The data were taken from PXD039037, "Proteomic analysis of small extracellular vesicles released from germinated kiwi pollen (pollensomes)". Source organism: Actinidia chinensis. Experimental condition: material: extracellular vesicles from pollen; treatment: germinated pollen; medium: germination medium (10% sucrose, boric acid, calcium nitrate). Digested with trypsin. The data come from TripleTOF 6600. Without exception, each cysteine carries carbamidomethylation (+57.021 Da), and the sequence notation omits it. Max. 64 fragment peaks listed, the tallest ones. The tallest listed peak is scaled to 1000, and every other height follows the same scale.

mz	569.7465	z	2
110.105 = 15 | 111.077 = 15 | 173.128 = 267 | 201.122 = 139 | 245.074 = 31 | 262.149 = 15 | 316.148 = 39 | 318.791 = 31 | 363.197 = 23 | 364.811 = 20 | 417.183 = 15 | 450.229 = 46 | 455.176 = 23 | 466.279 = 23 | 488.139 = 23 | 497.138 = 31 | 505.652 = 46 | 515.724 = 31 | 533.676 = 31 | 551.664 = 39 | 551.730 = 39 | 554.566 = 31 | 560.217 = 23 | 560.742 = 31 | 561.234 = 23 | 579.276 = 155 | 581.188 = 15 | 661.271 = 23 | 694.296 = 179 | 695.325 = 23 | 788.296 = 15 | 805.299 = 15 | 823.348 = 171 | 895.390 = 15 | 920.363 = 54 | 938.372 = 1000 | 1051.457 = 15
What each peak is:
y8+: 938.372
a2+: 173.128
y6+: 694.296
y7+: 823.348
y5+: 579.276
b2+: 201.122
y8-H2O+: 920.363
y4+: 450.229
b3+: 316.148
DE internal: 245.074
p-H2O++: 560.742
y3+: 363.197
b5+: 560.217
p-NH3++: 561.234
y2+: 262.149
y9+: 1051.457
Candidate: SLDEDESTSR 0.99
Modifications: none
Molecular formula: C43H71N13O23
Error: -0.1 ppm
Share of listed intensity explained: 81%
Cleavages seen: 8 of 9
Taxon: Actinidia chinensis
Measured neutral mass: 1137.478 Da